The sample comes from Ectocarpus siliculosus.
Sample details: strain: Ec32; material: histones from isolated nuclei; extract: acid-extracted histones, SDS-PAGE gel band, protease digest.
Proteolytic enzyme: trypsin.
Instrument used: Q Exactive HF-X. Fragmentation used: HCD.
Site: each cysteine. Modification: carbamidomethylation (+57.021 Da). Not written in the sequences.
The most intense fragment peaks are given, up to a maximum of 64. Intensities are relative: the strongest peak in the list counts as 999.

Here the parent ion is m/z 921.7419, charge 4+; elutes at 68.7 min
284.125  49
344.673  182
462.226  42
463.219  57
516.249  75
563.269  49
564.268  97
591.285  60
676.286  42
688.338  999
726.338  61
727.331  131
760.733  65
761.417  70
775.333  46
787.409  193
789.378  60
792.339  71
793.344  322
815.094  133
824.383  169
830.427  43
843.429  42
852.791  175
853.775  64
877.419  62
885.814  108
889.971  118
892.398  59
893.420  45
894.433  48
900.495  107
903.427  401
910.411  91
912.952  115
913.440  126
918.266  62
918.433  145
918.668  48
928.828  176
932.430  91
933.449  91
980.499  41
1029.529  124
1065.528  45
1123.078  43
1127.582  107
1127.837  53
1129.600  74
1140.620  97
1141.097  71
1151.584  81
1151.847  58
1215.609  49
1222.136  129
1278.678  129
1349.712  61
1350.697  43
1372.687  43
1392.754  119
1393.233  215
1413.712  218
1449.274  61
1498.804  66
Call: VVELRKPM(+15.99)GLVLEEDERGNVYIVEIVPGSNASR
ID confidence: probable
Theoretical neutral mass: 3682.9352 Da
Explained intensity: 44%
Cleavages seen: 9 of 32
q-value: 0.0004
Protein match: PDZ domain-containing protein (Esi_0082_0088, D8LTE7)
Position in protein: 84-116
Organism: Ectocarpus siliculosus
Measured neutral mass: 3682.938 Da
Interpreted peaks:
y7++ 344.673
y5-H2O 516.249
y6 591.285
y7 688.338
b20+++ 760.733
y8 787.409
b21+++ 815.094
b22+++ 852.791
b23+++ 885.814
y9 900.495
b24+++ 928.828
y18++ 980.499
y10 1029.529
b20++ 1140.620
b21++ 1222.136
b22++ 1278.678
y25-NH3++ 1349.712
b24++ 1392.754
b25++ 1449.274
b26++ 1498.804